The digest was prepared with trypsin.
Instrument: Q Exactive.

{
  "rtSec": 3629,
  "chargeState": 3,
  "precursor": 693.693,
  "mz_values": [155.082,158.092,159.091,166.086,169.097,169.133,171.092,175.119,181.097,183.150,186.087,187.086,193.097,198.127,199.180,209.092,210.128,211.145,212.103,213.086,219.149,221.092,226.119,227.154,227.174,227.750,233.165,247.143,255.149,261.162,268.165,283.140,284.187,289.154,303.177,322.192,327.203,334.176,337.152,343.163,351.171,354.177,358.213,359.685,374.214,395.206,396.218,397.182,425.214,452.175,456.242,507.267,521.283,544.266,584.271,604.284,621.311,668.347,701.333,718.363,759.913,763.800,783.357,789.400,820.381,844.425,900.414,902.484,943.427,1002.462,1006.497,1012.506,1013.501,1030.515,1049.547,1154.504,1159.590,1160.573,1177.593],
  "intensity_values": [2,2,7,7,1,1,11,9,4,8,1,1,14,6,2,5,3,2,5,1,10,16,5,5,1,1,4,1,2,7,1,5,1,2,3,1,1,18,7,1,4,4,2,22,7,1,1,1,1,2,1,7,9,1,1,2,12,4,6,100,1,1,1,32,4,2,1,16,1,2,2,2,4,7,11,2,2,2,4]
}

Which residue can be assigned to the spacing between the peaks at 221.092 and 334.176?
The two peaks differ by 113.084; this matches leucine or isoleucine (L/I), residue mass 113.084.

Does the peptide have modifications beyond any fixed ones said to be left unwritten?
None.

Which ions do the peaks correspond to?
718.36 y6, 789.40 y7, 359.69 y6(2+), 334.18 b3, 902.48 y8, 221.09 b2, 193.10 a2, 621.31 y5, 1049.55 y9, 175.12 y1, 183.15 int. PI-CO, 507.27 y4, 261.16 int. IF, 1030.52 b10, 701.33 y6-NH3, 283.14 int. APN, 212.10 int. PN, 233.17 int. IF-CO, 351.17 y6-NH3(2+), 354.18 int. APNA, 820.38 b8, 1013.50 b10-NH3, 1177.59 b11, 604.28 y5-NH3, 155.08 int. GP, 158.09 y1-NH3, 1012.51 b10-H2O, 211.15 int. PI, 1160.57 b11-NH3, 358.21 int. PIF, 199.18 int. LL-CO, 343.16 int. LND, 397.18 int. PNAN, 169.10 int. AP, 900.41 b9-NH3, 395.21 y7(2+), 456.24 int. LLND, 268.17 int. GPI, 227.17 int. LL, 186.09 int. NA

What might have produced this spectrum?
GYLLNDSGPIFLAPNANFR
Confidence: 0.99

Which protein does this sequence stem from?
Pectinacetylesterase (MXAN_5485, Q1D145), residues 223 to 241.

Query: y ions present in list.
y1, y4, y5, y6, y7, y8 and y9.